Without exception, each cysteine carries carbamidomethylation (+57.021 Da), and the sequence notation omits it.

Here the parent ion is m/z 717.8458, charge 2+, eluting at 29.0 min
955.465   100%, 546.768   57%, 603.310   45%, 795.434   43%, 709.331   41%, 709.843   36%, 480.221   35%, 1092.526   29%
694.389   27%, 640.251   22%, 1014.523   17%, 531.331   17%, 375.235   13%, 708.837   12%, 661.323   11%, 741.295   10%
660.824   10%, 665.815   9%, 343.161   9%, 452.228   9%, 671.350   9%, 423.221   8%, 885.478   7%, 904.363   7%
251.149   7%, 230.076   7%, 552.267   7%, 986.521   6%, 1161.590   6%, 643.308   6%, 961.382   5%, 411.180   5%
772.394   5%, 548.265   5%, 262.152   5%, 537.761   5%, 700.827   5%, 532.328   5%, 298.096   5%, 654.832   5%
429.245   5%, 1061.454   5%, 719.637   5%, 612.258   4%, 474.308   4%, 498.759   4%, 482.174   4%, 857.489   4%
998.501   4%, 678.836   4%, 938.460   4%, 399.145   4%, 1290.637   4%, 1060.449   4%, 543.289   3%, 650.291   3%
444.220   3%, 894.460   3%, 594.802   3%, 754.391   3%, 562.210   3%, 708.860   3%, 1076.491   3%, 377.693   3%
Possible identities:
- NDLHCTYGVISR [confident]
Modifications: only the fixed ones
Error: +3.4 ppm
Share of listed intensity explained: 74%
Bond coverage: 10 of 11
Order not shown by the fragments: S11-R12
Matched peaks:
955.465   100% [y8], 546.768   57% [y9++], 603.310   45% [y10++], 795.434   43% [y7], 709.331   41% [parent-NH3++], 709.843   36% [unassigned], 480.221   35% [b4], 1092.526   29% [y9]
694.389   27% [y6], 640.251   22% [b5], 1014.523   17% [unassigned], 531.331   17% [y5], 375.235   13% [y3], 708.837   12% [parent-H2O++], 661.323   11% [y11++ iso1], 741.295   10% [b6]
660.824   10% [y11++], 665.815   9% [unassigned], 343.161   9% [b3], 452.228   9% [a4], 671.350   9% [unassigned], 423.221   8% [unassigned], 885.478   7% [unassigned], 904.363   7% [b7]
251.149   7% [int LH], 230.076   7% [b2], 552.267   7% [unassigned], 986.521   6% [unassigned], 1161.590   6% [unassigned], 643.308   6% [unassigned], 961.382   5% [b8], 411.180   5% [int LHC]
772.394   5% [unassigned], 548.265   5% [unassigned], 262.152   5% [y2], 537.761   5% [y9-H2O++], 700.827   5% [unassigned], 532.328   5% [unassigned], 298.096   5% [int HC], 654.832   5% [unassigned]
429.245   5% [unassigned], 1061.454   5% [unassigned], 719.637   5% [unassigned], 612.258   4% [a5], 474.308   4% [y4], 498.759   4% [unassigned], 482.174   4% [int CTYG], 857.489   4% [unassigned]
998.501   4% [unassigned], 678.836   4% [unassigned], 938.460   4% [unassigned], 399.145   4% [int HCT], 1290.637   4% [unassigned], 1060.449   4% [b9], 543.289   3% [unassigned], 650.291   3% [unassigned]
444.220   3% [unassigned], 894.460   3% [unassigned], 594.802   3% [y10-NH3++], 754.391   3% [unassigned], 562.210   3% [int HCTY], 708.860   3% [unassigned], 1076.491   3% [unassigned], 377.693   3% [unassigned]

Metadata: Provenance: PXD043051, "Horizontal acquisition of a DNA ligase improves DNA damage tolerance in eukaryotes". The sample is from Adineta vaga. The digesting enzyme was trypsin. Measurements were performed with timsTOF Pro as the instrument.